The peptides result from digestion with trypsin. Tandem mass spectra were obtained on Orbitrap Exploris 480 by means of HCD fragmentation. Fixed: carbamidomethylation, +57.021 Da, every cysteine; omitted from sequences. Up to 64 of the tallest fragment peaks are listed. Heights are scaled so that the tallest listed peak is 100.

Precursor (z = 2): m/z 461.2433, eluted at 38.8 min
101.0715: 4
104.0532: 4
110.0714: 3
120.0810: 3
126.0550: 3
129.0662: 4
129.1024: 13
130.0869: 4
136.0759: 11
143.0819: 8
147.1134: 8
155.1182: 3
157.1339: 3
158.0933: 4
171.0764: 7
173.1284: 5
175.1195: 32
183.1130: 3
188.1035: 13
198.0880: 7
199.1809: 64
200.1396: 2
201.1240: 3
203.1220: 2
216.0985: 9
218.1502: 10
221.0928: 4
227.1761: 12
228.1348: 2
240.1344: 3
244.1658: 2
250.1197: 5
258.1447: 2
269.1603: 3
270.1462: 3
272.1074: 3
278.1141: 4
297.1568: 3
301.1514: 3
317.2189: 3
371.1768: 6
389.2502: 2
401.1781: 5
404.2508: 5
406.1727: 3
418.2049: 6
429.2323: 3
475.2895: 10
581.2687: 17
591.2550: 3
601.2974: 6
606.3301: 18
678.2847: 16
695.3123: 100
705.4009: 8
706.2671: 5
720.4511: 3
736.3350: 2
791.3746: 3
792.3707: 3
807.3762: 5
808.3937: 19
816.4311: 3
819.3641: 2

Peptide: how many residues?
Residue count: 7.

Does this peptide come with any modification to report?
No reportable modification.

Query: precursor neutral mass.
Take the m/z, subtract 1.00728, multiply what remains by 2, and you get 920.472 Da.

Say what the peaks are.
175.1195 = y1 +R, 418.2049 = y3 +QD, 581.2687 = y4 +Y, 695.3123 = y5 +N, 808.3937 = y6 +I, 227.1761 = b2 +LI, 158.0933 = y1-NH3, 401.1781 = y3-NH3, 678.2847 = y5-NH3, 791.3746 = y6-NH3, 199.1809 = a2, 200.1396 = IN-CO internal, 228.1348 = IN internal, 250.1197 = NY-CO internal, 278.1141 = NY internal, 406.1727 = NYQ internal, 101.0715 = imm(Q), 136.0759 = imm(Y)

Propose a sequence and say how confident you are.
LINYQDR
Confidence: very strong, 99%

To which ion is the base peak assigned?
m/z 695.3123, ion y5, the last 5 residues (NYQDR), charge 1+.